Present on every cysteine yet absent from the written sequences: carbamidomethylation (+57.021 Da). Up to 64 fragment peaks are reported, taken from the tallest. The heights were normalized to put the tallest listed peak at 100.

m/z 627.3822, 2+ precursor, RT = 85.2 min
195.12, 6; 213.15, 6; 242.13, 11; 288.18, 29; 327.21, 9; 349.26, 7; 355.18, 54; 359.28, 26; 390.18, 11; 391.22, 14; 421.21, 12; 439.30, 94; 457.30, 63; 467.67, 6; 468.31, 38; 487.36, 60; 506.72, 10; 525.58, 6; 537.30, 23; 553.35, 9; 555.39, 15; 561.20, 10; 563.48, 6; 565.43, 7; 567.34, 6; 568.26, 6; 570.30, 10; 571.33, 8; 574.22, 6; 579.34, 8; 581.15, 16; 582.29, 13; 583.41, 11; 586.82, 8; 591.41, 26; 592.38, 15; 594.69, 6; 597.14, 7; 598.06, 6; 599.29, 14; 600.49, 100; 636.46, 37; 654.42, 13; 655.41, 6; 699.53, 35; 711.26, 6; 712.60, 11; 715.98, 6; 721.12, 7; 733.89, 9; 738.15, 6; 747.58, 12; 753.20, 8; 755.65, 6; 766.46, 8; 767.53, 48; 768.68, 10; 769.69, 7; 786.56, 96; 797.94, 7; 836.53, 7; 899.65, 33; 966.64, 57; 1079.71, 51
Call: [+27.9949]-NVLISVLQAIR - probable
Bonds covered: 9 of 10
Residues whose order the peaks leave open: N1-V2
Interpreted peaks:
y2+	288.18
y3+	359.28
y4+	487.36
y5+	600.49
y6+	699.53
y7+	786.56
y8+	899.65
b2+	242.13
b3+	355.18
b4+	468.31
b5+	555.39
b6+	654.42
b7+	767.53
b9+	966.64
b10+	1079.71
b5-H2O+	537.30
b6-H2O+	636.46
a3+	327.21
b6+ M+1	655.41
b7+ M+1	768.68

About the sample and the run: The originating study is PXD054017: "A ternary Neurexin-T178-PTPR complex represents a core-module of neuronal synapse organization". Organisms in this study: Mus musculus and Rattus norvegicus. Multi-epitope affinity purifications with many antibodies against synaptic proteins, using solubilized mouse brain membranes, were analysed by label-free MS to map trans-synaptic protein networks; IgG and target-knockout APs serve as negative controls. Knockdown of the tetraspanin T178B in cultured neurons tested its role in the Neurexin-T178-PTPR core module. Proteins were proteolysed with trypsin. Fragment m/z values are accurate only to about 0.5.